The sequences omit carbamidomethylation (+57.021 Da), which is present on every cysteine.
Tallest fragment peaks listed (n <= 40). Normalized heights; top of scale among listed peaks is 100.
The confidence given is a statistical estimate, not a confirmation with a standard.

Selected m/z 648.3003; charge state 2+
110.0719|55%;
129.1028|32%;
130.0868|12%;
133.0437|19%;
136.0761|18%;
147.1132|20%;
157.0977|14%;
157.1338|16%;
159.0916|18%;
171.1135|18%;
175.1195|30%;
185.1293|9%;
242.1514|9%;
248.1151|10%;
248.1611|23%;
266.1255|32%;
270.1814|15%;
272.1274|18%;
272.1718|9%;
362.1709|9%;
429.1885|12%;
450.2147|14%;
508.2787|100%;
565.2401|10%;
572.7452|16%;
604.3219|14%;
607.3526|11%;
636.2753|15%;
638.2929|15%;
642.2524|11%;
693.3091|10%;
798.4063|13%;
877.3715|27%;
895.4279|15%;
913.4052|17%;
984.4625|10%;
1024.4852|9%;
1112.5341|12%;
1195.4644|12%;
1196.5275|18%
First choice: VGDECQVPYTK
Probability: 0.99
Also possible: n/a
PTMs: only the fixed ones
Elemental formula: C55H86N14O20S
Theoretical neutral mass: 1294.5864 Da
Error: -0.2 ppm
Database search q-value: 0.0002
Stretches of unproven order: C5-Q6, P8-Y9
Labelled peaks:
110.0719|55% = ?;
129.1028|32% = a2;
130.0868|12% = y1-NH3;
133.0437|19% = imm C(cam);
136.0761|18% = imm Y;
147.1132|20% = y1;
157.0977|14% = b2;
157.1338|16% = ?;
159.0916|18% = ?;
171.1135|18% = ?;
175.1195|30% = ?;
185.1293|9% = ?;
242.1514|9% = ?;
248.1151|10% = ?;
248.1611|23% = y2;
266.1255|32% = ?;
270.1814|15% = ?;
272.1274|18% = b3;
272.1718|9% = ?;
362.1709|9% = int. PYT;
429.1885|12% = ?;
450.2147|14% = ?;
508.2787|100% = y4;
565.2401|10% = ?;
572.7452|16% = ?;
604.3219|14% = ?;
607.3526|11% = y5;
636.2753|15% = ?;
638.2929|15% = ?;
642.2524|11% = ?;
693.3091|10% = ?;
798.4063|13% = ?;
877.3715|27% = ?;
895.4279|15% = y7;
913.4052|17% = ?;
984.4625|10% = ?;
1024.4852|9% = y8;
1112.5341|12% = ?;
1195.4644|12% = ?;
1196.5275|18% = y10

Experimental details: The origin of the sample is Streptomyces rimosus subsp. rimosus. Sample conditions: material: cells. Digestion: trypsin. The data come from Q Exactive HF. Charge deconvolution was applied to those fragments whose charge was readable.